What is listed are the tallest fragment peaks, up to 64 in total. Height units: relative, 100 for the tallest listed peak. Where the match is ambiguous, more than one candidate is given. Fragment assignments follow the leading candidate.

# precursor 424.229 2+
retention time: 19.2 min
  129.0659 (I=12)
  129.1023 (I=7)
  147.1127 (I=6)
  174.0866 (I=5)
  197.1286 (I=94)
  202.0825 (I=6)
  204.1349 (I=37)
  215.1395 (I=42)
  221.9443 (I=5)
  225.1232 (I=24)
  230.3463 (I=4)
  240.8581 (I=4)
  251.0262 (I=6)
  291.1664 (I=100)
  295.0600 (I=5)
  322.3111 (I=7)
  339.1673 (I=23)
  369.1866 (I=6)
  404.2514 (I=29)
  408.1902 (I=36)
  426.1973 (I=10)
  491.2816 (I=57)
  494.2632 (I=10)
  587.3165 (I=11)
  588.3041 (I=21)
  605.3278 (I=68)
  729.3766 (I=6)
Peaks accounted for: 147.1127 y1+ +K, 204.1349 y2+ +G, 291.1664 y3+ +S, 404.2514 y4+ +L, 491.2816 y5+ +S, 605.3278 y6+ +N, 129.1023 y1-H2O+, 587.3165 y6-H2O+, 588.3041 y6-NH3+, 225.1232 b2-H2O+, 339.1673 b3-H2O+, 426.1973 b4-H2O+, 215.1395 a2+, 174.0866 internal-NS-CO, 202.0825 internal-NS
Proposed sequence: EINSLSGK
Confidence: secure, 99%
Runners-up: nothing close
PTMs: none
Calculated monoisotopic mass: 846.4447 Da
Matched intensity: 69%
Cleavages seen: 6 of 7
From protein: Coiled-coil domain-containing protein 22 (CCDC22, O60826)
Species: Homo sapiens

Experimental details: This one is from Homo sapiens. Cleavage enzyme: trypsin. The spectra were recorded with HCD fragmentation.